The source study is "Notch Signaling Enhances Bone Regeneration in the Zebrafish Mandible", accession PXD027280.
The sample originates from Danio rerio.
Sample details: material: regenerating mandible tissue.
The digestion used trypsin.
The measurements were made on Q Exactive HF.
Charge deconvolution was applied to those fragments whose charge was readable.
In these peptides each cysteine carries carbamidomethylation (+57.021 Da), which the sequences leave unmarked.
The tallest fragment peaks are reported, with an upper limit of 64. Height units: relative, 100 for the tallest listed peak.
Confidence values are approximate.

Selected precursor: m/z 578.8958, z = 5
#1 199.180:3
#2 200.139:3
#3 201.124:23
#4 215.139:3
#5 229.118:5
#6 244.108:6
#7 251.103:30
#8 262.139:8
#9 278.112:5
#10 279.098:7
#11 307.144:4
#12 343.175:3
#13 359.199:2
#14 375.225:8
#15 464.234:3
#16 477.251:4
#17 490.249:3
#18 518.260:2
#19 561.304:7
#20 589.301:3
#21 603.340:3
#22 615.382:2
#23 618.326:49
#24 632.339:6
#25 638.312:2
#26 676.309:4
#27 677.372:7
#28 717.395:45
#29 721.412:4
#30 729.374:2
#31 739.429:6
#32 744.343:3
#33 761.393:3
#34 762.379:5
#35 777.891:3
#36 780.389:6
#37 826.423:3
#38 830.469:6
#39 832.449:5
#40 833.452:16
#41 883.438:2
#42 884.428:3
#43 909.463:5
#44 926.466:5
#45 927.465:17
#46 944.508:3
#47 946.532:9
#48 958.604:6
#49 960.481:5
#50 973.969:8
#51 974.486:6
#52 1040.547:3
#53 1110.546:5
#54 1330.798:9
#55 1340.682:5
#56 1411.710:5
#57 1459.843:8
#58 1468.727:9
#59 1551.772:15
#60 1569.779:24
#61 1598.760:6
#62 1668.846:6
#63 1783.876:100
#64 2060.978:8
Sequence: GKAEAHFSLVHYAGTVDYNIVGWLDK (0.95)
Matched intensity: 69%
Neutral mass: 2889.443 Da
Residues the ladder does not order: G1-V10, D25-K26
Peak identities:
#1 199.180:3 = unassigned
#2 200.139:3 = internal KA
#3 201.124:23 = internal SL
#4 215.139:3 = unassigned
#5 229.118:5 = internal LD
#6 244.108:6 = internal GW
#7 251.103:30 = internal DY-CO
#8 262.139:8 = y2
#9 278.112:5 = internal YN
#10 279.098:7 = internal DY
#11 307.144:4 = unassigned
#12 343.175:3 = internal VGW
#13 359.199:2 = y6^2
#14 375.225:8 = y3
#15 464.234:3 = unassigned
#16 477.251:4 = unassigned
#17 490.249:3 = b14^3
#18 518.260:2 = unassigned
#19 561.304:7 = y4
#20 589.301:3 = b11^2
#21 603.340:3 = unassigned
#22 615.382:2 = unassigned
#23 618.326:49 = y5
#24 632.339:6 = unassigned
#25 638.312:2 = unassigned
#26 676.309:4 = unassigned
#27 677.372:7 = unassigned
#28 717.395:45 = y6
#29 721.412:4 = unassigned
#30 729.374:2 = unassigned
#31 739.429:6 = unassigned
#32 744.343:3 = unassigned
#33 761.393:3 = unassigned
#34 762.379:5 = unassigned
#35 777.891:3 = unassigned
#36 780.389:6 = unassigned
#37 826.423:3 = b16-NH3^2
#38 830.469:6 = y7
#39 832.449:5 = unassigned
#40 833.452:16 = unassigned
#41 883.438:2 = b17-H2O^2
#42 884.428:3 = unassigned
#43 909.463:5 = unassigned
#44 926.466:5 = unassigned
#45 927.465:17 = unassigned
#46 944.508:3 = y8
#47 946.532:9 = unassigned
#48 958.604:6 = unassigned
#49 960.481:5 = unassigned
#50 973.969:8 = b18^2
#51 974.486:6 = unassigned
#52 1040.547:3 = b10
#53 1110.546:5 = unassigned
#54 1330.798:9 = unassigned
#55 1340.682:5 = b12
#56 1411.710:5 = b13
#57 1459.843:8 = unassigned
#58 1468.727:9 = b14
#59 1551.772:15 = b15-H2O
#60 1569.779:24 = b15
#61 1598.760:6 = unassigned
#62 1668.846:6 = b16
#63 1783.876:100 = b17
#64 2060.978:8 = b19